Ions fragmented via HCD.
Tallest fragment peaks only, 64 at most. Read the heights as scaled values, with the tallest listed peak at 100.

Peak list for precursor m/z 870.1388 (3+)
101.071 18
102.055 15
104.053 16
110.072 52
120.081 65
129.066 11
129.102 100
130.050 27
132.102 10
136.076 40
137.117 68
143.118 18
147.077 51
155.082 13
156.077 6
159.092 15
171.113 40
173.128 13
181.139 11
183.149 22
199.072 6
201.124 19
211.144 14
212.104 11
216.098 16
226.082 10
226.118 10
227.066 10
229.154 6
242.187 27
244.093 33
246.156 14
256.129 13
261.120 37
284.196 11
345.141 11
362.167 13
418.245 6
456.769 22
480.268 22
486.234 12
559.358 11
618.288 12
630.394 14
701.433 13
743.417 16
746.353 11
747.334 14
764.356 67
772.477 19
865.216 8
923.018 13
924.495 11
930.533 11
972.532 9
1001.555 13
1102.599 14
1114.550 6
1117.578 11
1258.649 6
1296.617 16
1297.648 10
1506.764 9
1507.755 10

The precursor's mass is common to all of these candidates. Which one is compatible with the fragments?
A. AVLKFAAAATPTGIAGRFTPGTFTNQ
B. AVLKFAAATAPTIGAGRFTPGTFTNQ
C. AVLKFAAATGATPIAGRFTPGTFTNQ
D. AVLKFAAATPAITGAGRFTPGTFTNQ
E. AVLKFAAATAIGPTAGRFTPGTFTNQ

Option C: AVLKFAAATGATPIAGRFTPGTFTNQ. How many b and y ions does each candidate match? 12 for A, 12 for B, 14 for C, 12 for D and 12 for E.

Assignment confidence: almost certain, 99%
Fragment annotation: Imm-Q (101.071) | Imm-F (120.081) | y1-H2O (129.066) | y1-NH3 (130.050) | a2 (143.118) | y1 (147.077) | int. PG (155.082) | b2 (171.113) | int. PI-CO (183.149) | int. PI (211.144) | int. TN (216.098) | int. LK (242.187) | y2-NH3 (244.093) | int. TPG (256.129) | y2 (261.120) | b3 (284.196) | y3-NH3 (345.141) | y3 (362.167) | int. KFAA (418.245) | b10-H2O²⁺ (456.769) | b5 (559.358) | int. PGTFTN (618.288) | b6 (630.394) | b7 (701.433) | y7-H2O (746.353) | y7-NH3 (747.334) | y7 (764.356) | b8 (772.477) | b19²⁺ (923.018) | b10 (930.533) | y12 (1296.617) | y14 (1506.764) | y14+i (1507.755)